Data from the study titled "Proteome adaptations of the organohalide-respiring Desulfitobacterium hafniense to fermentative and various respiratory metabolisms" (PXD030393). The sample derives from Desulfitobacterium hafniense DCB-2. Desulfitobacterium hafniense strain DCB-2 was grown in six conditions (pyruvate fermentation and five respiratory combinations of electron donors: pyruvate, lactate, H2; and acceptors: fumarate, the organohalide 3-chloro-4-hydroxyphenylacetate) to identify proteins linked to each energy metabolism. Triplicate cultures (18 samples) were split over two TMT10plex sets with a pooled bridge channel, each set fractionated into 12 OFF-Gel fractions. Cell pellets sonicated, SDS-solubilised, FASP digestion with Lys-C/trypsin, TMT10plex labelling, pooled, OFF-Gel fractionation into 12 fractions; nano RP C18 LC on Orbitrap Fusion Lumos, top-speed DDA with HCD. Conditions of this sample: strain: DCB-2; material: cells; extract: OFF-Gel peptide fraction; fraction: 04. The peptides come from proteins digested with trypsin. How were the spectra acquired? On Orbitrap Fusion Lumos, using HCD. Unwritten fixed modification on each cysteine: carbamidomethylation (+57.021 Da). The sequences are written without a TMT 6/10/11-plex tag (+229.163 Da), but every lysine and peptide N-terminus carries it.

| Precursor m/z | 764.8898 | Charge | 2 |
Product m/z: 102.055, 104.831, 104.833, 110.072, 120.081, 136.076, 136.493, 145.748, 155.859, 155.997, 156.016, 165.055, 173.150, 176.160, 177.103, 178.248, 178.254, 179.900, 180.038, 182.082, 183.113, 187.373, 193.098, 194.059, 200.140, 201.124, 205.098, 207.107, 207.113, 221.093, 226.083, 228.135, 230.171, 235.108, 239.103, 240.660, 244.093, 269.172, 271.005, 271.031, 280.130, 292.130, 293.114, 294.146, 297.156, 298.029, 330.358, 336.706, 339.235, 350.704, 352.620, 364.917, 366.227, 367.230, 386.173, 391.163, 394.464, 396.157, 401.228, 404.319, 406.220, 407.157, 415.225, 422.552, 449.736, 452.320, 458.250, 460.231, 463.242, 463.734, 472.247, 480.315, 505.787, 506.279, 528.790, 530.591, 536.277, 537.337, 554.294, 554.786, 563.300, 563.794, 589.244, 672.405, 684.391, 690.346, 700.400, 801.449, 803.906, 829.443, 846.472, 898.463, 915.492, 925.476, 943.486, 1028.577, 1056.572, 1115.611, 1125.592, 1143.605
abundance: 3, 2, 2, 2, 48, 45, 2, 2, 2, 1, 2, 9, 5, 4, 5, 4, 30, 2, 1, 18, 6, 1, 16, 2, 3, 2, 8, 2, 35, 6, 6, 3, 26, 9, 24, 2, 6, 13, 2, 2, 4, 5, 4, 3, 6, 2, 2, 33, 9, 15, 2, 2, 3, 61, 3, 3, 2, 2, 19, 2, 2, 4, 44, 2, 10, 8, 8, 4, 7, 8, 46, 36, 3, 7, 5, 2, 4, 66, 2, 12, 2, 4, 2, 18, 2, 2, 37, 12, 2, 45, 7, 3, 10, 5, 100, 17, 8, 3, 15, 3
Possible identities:
  HLGYENISFGY: 99%
Mods: only the fixed ones
Calculated mass: 1527.7561 Da
Error: +5.9 ppm
Matched intensity: 75%
Bonds covered: 10 of 10
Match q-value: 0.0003
Species: Desulfitobacterium hafniense
Precursor neutral mass: 1527.765 Da
Order not shown by the fragments: none
What each peak is:
* 102.055 = imm E
* 110.072 = imm H
* 120.081 = imm F
* 136.076 = imm Y
* 177.103 = internal FG-CO
* 182.082 = y1+
* 183.113 = internal IS-H2O
* 200.140 = internal NI-CO
* 201.124 = internal IS
* 205.098 = internal FG
* 207.113 = internal SF-CO
* 221.093 = y2-H2O+
* 226.083 = internal EN-H2O
* 228.135 = internal NI
* 230.171 = intact tag
* 235.108 = internal SF
* 239.103 = y2+
* 244.093 = internal EN
* 292.130 = internal SFG
* 293.114 = internal YE
* 339.235 = a1+
* 367.230 = b1+
* 386.173 = y3+
* 406.220 = b5-H2O++
* 407.157 = internal YEN
* 415.225 = b5++
* 452.320 = a2+
* 463.242 = b6-H2O++
* 463.734 = b6-NH3++
* 472.247 = b6++
* 480.315 = b2+
* 528.790 = b7++
* 537.337 = b3+
* 563.300 = b8-H2O++
* 563.794 = b8-NH3++
* 672.405 = a4+
* 700.400 = b4+
* 801.449 = a5+
* 829.443 = b5+
* 915.492 = a6+
* 925.476 = b6-H2O+
* 943.486 = b6+
* 1028.577 = a7+
* 1056.572 = b7+
* 1115.611 = a8+
* 1125.592 = b8-H2O+
* 1143.605 = b8+